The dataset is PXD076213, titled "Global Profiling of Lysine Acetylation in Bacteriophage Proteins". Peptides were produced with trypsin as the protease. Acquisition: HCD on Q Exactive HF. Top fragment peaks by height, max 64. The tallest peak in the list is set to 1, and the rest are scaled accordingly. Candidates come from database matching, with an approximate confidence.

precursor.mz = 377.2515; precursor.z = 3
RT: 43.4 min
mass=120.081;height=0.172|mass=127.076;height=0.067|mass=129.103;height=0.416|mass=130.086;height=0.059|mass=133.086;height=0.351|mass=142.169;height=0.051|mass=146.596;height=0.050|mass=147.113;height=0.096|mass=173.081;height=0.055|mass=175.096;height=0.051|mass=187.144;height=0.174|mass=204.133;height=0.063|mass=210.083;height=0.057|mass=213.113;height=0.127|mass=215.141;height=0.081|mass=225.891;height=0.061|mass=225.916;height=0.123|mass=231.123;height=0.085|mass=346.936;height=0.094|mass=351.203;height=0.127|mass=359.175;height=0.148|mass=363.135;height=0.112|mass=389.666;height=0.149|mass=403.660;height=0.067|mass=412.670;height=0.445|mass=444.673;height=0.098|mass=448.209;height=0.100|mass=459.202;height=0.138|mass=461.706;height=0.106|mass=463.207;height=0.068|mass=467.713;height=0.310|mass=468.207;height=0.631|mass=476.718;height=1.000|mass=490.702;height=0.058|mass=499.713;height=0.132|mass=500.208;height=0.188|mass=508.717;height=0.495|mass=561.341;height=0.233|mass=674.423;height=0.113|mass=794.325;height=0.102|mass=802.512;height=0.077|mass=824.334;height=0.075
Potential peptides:
- LTLKLPLFGK - confident
Mods: none
Formula: C56H96N12O12
Theoretical neutral mass: 1128.7271 Da
Intensity explained: 22%
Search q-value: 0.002
Neutral mass: 1128.733 Da
Peaks accounted for:
147.11  y1
204.13  y2
351.20  y3
561.34  y5
674.42  y6
802.51  y7
215.14  b2
129.10  y1-H2O
130.09  y1-NH3
187.14  a2
120.08  imm. F